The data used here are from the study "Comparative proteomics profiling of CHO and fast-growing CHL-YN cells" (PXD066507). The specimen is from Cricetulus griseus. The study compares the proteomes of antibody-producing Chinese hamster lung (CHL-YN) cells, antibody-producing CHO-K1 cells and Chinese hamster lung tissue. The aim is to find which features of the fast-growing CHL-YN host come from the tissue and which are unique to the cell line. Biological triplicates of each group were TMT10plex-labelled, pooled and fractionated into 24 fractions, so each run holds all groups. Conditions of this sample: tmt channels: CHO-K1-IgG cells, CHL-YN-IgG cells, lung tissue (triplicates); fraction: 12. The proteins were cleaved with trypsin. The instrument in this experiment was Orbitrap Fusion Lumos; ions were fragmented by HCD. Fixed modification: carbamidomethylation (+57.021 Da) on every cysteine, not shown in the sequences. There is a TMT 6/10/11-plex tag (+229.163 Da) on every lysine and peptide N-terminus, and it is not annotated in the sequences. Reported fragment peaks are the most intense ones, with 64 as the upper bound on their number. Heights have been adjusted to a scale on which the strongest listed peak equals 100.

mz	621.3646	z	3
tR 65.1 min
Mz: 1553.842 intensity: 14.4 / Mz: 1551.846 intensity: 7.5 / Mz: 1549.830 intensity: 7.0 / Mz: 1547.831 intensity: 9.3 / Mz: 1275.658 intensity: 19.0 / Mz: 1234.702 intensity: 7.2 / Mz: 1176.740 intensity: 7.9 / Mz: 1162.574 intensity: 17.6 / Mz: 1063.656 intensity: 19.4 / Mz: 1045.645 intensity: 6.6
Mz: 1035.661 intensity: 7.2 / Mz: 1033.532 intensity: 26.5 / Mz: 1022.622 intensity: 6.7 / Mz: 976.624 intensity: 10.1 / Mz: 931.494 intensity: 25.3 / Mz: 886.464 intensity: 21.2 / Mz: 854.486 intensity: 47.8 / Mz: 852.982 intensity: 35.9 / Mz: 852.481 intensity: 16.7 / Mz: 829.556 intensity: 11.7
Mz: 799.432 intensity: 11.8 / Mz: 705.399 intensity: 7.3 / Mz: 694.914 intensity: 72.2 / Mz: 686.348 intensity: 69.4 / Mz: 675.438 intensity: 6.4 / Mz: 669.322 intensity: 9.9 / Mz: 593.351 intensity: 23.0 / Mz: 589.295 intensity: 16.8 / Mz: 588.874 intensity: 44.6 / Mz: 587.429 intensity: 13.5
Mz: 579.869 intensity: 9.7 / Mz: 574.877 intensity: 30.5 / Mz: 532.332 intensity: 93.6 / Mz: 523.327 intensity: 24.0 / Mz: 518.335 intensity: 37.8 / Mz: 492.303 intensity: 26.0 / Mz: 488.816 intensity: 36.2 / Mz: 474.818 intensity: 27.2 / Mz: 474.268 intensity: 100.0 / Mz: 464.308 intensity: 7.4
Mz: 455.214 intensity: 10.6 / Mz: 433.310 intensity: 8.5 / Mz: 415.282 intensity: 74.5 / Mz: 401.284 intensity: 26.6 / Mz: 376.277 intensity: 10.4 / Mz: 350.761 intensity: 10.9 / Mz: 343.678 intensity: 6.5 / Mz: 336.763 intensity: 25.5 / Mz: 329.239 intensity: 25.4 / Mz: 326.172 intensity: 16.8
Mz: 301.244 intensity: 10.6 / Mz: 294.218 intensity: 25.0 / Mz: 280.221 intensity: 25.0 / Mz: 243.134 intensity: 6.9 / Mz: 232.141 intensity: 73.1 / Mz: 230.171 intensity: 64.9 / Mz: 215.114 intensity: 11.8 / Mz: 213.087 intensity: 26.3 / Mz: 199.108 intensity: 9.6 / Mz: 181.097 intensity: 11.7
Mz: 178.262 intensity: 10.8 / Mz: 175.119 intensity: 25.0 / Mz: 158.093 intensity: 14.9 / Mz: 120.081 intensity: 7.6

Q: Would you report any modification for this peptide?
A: No.

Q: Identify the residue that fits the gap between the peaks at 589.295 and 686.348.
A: Observed difference: 97.053. Matching residue: proline (P). Residue mass: 97.053.

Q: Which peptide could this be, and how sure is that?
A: KIEFSLPDLEGR (99%)

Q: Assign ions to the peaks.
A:
  120.081 imm(F)
  158.093 y1-NH3
  175.119 y1
  181.097 y3^2+
  213.087 int PD
  215.114 y2-NH3
  230.171 tag ion
  232.141 y2
  243.134 int IE
  294.218 b1^2+
  326.172 int LPD
  343.678 y6^2+
  350.761 b2^2+
  415.282 b3^2+
  455.214 int PDLE
  474.268 y4
  488.816 b4^2+
  523.327 b5-H2O^2+
  532.332 b5^2+
  579.869 b6-H2O^2+
  587.429 b1
  588.874 b6^2+
  589.295 y5
  669.322 y6-NH3
  686.348 y6
  694.914 b8^2+
  799.432 y7
  829.556 b3
  886.464 y8
  976.624 b4
  1033.532 y9
  1035.661 a5
  1045.645 b5-H2O
  1063.656 b5
  1162.574 y10
  1176.740 b6
  1275.658 y11

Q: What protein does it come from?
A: 26S proteasome regulatory subunit 7 (Psmc2, A0A8C2MQN7), residues 340 to 351; it is shared, with other genes numbering 1.

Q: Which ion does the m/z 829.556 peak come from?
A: The annotation at m/z 829.556 is b3, which stands for the first 3 residues (KIE), charge 1+.

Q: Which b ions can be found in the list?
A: b1, b2, b3, b4, b5, b6 and b8.

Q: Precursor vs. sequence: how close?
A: Referenced to the computed m/z of 621.3644, the error is +0.3 ppm.